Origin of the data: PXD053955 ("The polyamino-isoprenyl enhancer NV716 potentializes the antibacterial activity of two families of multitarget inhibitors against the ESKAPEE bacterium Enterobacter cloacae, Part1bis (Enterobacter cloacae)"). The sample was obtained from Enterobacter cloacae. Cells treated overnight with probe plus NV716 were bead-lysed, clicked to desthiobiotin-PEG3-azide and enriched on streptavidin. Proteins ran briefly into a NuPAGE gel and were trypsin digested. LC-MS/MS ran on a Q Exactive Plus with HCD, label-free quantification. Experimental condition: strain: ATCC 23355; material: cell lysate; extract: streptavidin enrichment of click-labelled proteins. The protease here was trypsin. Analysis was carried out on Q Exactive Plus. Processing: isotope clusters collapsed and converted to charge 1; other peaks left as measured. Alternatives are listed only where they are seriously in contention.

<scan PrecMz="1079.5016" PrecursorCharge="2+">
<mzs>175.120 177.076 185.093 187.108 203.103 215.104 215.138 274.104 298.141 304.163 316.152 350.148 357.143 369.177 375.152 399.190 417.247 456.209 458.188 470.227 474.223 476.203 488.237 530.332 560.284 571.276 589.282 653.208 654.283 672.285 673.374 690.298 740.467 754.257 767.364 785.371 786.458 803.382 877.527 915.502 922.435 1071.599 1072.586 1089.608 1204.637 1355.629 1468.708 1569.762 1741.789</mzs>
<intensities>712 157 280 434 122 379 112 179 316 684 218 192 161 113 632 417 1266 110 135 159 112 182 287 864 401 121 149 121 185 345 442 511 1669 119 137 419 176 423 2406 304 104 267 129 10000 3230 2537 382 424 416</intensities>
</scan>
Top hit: DVTTGDTLC(+47.98)DPDHPIILER, 90%
Modified residues: trioxidation on C9
Formula: C89H144N24O36S
Share of listed intensity explained: 90%
Backbone bonds with an ion: 14 of 18
Neutral mass: 2156.989 Da
Annotation:
175.120	y1
185.093	int TT-H2O
187.108	a2
203.103	int TT
215.104	b2
215.138	int TL
274.104	int TGD
298.141	b3-H2O
304.163	y2
316.152	b3
350.148	int PDH
375.152	int TTGD
399.190	b4-H2O
417.247	y3
456.209	b5-H2O
474.223	b5
530.332	y4
560.284	int PDHPI
672.285	b7-H2O
673.374	int PDHPII
690.298	b7
740.467	y6
803.382	b8
877.527	y7
1071.599	y9-H2O
1072.586	y9-NH3
1089.608	y9
1204.637	y10
1355.629	y11
1468.708	y12
1569.762	y13